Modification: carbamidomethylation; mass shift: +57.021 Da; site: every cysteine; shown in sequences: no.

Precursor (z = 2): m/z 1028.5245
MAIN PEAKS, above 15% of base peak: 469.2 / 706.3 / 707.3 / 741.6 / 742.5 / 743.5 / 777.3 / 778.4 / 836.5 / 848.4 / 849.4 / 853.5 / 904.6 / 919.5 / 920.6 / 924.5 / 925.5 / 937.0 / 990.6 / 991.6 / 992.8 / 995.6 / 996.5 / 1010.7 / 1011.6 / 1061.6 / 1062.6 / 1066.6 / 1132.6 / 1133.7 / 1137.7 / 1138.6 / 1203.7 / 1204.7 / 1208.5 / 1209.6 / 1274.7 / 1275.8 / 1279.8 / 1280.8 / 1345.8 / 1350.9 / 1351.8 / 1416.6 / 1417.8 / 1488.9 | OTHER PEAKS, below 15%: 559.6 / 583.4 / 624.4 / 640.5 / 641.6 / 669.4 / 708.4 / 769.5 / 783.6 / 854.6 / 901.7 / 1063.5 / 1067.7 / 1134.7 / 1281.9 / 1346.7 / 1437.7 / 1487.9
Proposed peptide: LAQQQAAAAAAAAAAASQQ[Deamidated]GSAK [toss-up, 50%]; or LAQQQAAAAAAAAAAASQ[Deamidated]QGSAK [toss-up, 45%]
Protein: F-box-like/WD repeat-containing protein TBL1XR1 (TBL1XR1, Q9BZK7)
Species: Homo sapiens
Measured neutral mass: 2055.034 Da
Peaks accounted for for the first candidate:
ion	m/z
b6	640.5
y7	706.3
y7 M+1	707.3
y8	777.3
y8 M+1	778.4
b9-NH3	836.5
y9	848.4
y9 M+1	849.4
b9	853.5
b9 M+1	854.6
y10	919.5
y10 M+1	920.6
b10	924.5
b10 M+1	925.5
y11	990.6
y11 M+1	991.6
b11	995.6
b11 M+1	996.5
y12	1061.6
y12 M+1	1062.6
b12	1066.6
b12 M+1	1067.7
y13	1132.6
y13 M+1	1133.7
b13	1137.7
b13 M+1	1138.6
y14	1203.7
y14 M+1	1204.7
y15	1274.7
y15 M+1	1275.8
b15	1279.8
b15 M+1	1280.8
y16	1345.8
y16 M+1	1346.7
b16	1350.9
b16 M+1	1351.8
y17	1416.6
y17 M+1	1417.8
b17	1437.7
y18	1487.9

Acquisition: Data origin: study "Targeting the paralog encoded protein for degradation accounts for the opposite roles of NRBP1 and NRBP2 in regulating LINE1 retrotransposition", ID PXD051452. Sample species: Homo sapiens. Conditions of this sample: strain: MCF-7; material: cells; extract: immunoprecipitate, in-gel trypsin digest. The enzyme used for digestion was trypsin. Fragment m/z values are accurate only to about 0.5.